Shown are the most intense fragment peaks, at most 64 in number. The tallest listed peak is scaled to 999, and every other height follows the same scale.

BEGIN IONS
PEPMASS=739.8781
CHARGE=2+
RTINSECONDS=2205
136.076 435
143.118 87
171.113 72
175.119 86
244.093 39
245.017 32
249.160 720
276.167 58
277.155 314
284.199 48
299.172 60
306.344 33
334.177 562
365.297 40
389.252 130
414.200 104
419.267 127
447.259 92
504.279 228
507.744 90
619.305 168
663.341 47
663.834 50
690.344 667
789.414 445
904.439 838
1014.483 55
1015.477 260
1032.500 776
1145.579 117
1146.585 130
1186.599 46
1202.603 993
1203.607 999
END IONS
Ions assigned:
136.076 → immonium Y
143.118 → internal-LG-CO
171.113 → internal-LG
175.119 → y1
244.093 → internal-QD
249.160 → a2
276.167 → y2
277.155 → b2
284.199 → internal-LGL
299.172 → internal-GLQ
334.177 → b3
389.252 → y3
414.200 → internal-GLQD
419.267 → a4
447.259 → b4
504.279 → y4
507.744 → y9-H2O^2
619.305 → y5
690.344 → b6
789.414 → b7
904.439 → y8
1014.483 → y9-H2O
1015.477 → y9-NH3
1032.500 → y9
1145.579 → y10
1146.585 → y10 isotope
1202.603 → y11
1203.607 → b11
Rank 1: YLGLQDVADDITR
How sure: firm, 99%
Cleavages seen: 11 of 12
From protein: Isocitrate dehydrogenase [NADP] (icd2, A0A0D8FUQ2)
Protein's organism: Ferrimicrobium acidiphilum
Measured neutral mass: 1477.742 Da
Order not fixed by the main ion series: Y1-L2

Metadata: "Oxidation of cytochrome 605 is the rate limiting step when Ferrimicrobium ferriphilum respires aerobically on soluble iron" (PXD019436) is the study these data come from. The biological source of the sample is Ferrimicrobium acidiphilum DSM 19497. The study asks which respiratory proteins let the acidophilic actinobacterium Ferrimicrobium acidiphilum oxidise extracellular ferrous iron, combining in situ absorbance kinetics on intact cells with genomic and proteomic analysis. For the proteome, a single cell pellet was digested and fractionated offline into 12 fractions, each analysed by LC-MS/MS. Conditions of this sample: strain: DSM 19497; material: cells. Protein digestion was performed with trypsin. Data were collected with HCD fragmentation on Orbitrap Fusion.